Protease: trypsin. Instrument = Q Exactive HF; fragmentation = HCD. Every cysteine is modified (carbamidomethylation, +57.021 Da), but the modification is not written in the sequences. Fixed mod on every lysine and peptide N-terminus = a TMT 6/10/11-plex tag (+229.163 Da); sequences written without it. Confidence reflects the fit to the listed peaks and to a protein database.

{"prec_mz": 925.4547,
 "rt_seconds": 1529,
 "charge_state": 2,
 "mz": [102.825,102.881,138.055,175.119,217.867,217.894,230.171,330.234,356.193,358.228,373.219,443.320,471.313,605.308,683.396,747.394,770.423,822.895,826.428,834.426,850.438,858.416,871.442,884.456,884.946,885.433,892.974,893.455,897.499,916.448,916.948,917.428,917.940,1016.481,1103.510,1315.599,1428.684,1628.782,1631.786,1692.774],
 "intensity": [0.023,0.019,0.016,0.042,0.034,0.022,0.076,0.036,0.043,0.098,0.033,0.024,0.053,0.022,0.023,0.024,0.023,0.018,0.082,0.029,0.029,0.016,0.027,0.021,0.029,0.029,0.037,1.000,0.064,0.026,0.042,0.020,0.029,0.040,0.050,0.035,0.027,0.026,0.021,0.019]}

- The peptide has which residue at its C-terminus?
  R, arginine.

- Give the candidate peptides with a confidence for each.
  QLM[+15.9949]ESPANEMTPTR
Probability: 0.99
Close rivals: nothing close

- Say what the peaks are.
  893.455 is precursor-CH4SO(2+), 358.228 is b1, 230.171 is cleaved tag, 471.313 is b2, 1103.510 is y10, 356.193 is y3-NH3, 916.948 is precursor-NH3(2+), 175.119 is y1, 1016.481 is y9, 330.234 is a1, 1315.599 is y12-CH4SO, 373.219 is y3, 834.426 is b5, 1428.684 is y13-CH4SO, 916.448 is precursor-H2O(2+), 443.320 is a2, 747.394 is b4, 683.396 is b4-CH4SO, 770.423 is b5-CH4SO, 605.308 is y5

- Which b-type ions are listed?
  b1, b2, b4 and b5.

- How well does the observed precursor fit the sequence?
  The computed m/z is 925.4529; the error is therefore +1.9 ppm.

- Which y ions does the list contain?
  y1, y3, y5, y9 and y10.

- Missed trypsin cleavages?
  Zero.